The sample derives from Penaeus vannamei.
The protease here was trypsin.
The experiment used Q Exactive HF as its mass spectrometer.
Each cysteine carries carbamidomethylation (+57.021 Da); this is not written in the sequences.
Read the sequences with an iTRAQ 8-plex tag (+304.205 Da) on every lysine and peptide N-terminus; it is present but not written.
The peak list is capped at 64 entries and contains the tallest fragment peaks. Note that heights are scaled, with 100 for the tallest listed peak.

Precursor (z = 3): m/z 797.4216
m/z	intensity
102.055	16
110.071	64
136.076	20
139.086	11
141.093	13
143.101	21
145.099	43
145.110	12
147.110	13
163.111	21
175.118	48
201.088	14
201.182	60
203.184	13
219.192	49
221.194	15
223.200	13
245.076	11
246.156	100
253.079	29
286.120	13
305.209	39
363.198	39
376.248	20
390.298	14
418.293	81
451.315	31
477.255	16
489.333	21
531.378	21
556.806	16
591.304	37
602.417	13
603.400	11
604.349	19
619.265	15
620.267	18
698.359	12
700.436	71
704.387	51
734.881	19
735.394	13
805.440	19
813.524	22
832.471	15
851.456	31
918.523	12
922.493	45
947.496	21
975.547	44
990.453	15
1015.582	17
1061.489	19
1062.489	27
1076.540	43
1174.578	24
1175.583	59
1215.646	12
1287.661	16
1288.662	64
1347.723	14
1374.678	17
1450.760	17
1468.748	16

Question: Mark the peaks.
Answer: 175.118 is y(1); 700.436 is y(6); 813.524 is y(7); 1015.582 is y(9); 1215.646 is y(11); 376.248 is b(1); 489.333 is b(2); 832.471 is b(5); 947.496 is b(6); 1076.540 is b(7); 102.055 is immonium E

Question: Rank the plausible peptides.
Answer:
1) AIDLDDEVAESDIPTTIIR [99%]

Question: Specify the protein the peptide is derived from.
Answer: RED-like N-terminal domain-containing protein (C7M84_003789, A0A3R7QTF6), residues 257 to 275.

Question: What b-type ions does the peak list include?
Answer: b1, b2, b5, b6 and b7.

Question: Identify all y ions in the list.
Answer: y1, y6, y7, y9 and y11.